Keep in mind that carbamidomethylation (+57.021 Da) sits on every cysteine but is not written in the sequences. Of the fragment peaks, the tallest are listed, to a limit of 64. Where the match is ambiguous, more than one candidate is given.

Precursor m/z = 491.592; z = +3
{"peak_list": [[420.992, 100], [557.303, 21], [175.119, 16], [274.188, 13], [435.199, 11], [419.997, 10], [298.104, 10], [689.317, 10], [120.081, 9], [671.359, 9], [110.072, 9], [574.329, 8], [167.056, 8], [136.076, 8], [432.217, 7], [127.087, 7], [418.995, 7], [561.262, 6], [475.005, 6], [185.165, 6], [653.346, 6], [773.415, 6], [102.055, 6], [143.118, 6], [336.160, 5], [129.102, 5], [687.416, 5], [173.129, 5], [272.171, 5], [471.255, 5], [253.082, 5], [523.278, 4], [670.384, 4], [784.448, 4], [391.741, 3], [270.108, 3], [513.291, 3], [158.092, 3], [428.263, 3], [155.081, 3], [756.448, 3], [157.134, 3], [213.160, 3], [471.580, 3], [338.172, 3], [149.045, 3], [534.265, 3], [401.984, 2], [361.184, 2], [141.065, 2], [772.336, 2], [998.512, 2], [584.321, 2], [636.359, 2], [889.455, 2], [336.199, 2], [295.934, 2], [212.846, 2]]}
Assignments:
175.119	y1
689.317	y6
671.359	b6
432.217	y4
561.262	y5
653.346	b6-H2O
102.055	imm. E
336.160	y6-H2O++
784.448	b7
513.291	b4
158.092	y1-NH3
756.448	a7
361.184	y3
584.321	b5
ID: RAWVASLQEAGER
Confidence in the match: very high, 99%
PTMs: none
Chemical formula: C63H101N21O20
Share of listed intensity explained: 20%
Cleavages seen: 8 of 12
Observed mass: 1471.754 Da

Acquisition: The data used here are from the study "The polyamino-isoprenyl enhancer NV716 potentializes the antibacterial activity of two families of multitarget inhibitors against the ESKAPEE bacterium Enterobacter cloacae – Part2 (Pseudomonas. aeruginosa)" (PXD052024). Sample species: Pseudomonas aeruginosa BWHPSA046. Conditions of this sample: strain: PAO1; material: total cell lysate; extract: streptavidin enrichment of desthiobiotin-clicked proteins. Protease used: trypsin. Which instrument? Q Exactive Plus. Fragment m/z values are singly charged equivalents where a charge could be assigned, and as recorded otherwise.